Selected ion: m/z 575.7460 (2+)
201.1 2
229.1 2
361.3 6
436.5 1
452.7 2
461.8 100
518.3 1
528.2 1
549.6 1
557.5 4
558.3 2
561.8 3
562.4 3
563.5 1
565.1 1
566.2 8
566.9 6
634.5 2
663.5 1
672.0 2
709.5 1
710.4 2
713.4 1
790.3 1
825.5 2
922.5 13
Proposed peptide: DLPDSM(ox)DWR
Probability correct: 99%
Molecular formula: C48H71N13O18S
Calculated mass: 1149.4761 Da
Mass error: +1.2 ppm
Intensity explained: 79%
Bond coverage: 2 of 8
Order taken from the database: D1-L2, P3-D7, W8-R9
Matched peaks:
461.8: y7²⁺
922.5: y7
566.9: p-H2O²⁺
361.3: y2
452.7: y7-H2O²⁺
229.1: b2
201.1: a2
790.3: b7

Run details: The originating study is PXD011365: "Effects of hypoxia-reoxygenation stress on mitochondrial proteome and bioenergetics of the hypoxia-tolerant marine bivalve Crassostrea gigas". Taxonomy: Magallana gigas. Sample conditions: material: gill mitochondria. The proteins were cleaved with trypsin. Fragmentation | CID. The fragment scans are low resolution (about ±0.5 m/z).